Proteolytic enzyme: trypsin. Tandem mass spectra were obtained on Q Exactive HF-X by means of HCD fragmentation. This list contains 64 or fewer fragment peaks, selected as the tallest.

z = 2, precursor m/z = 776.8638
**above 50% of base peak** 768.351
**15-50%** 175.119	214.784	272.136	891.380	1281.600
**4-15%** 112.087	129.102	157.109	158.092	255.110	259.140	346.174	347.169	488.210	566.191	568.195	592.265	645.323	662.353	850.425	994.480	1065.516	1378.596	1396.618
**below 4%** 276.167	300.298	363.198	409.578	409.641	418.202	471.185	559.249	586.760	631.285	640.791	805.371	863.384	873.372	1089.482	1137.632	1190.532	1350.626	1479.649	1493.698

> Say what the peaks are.
768.351 is p-NH3++, 175.119 is y1, 272.136 is b2, 891.380 is b9, 1281.600 is y13, 488.210 is b4, 1065.516 is y11, 662.353 is y6, 645.323 is y6-NH3, 157.109 is y1-H2O, 1378.596 is b14, 1396.618 is y14, 259.140 is y2-NH3, 346.174 is y3-NH3, 158.092 is y1-NH3, 994.480 is y10, 112.087 is imm R-NH3, 255.110 is b2-NH3, 850.425 is y8, 863.384 is a9, 1190.532 is b12, 276.167 is y2, 363.198 is y3, 1089.482 is b11, 873.372 is b9-H2O, 471.185 is b4-NH3, 559.249 is b5, 586.760 is b12-H2O++

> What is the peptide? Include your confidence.
RDSEAGSSTPTTSTR 0.99

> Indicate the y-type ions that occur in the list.
y1, y2, y3, y6, y8, y10, y11, y13 and y14.

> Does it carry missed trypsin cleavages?
1, C-terminal to R1.

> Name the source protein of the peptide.
SWI/SNF-related matrix-associated actin-dependent regulator of chromatin subfamily A member 4 (Smarca4, Q3TKT4), residues 1382 to 1396.

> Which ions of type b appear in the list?
b2, b4, b5, b9, b11, b12 and b14.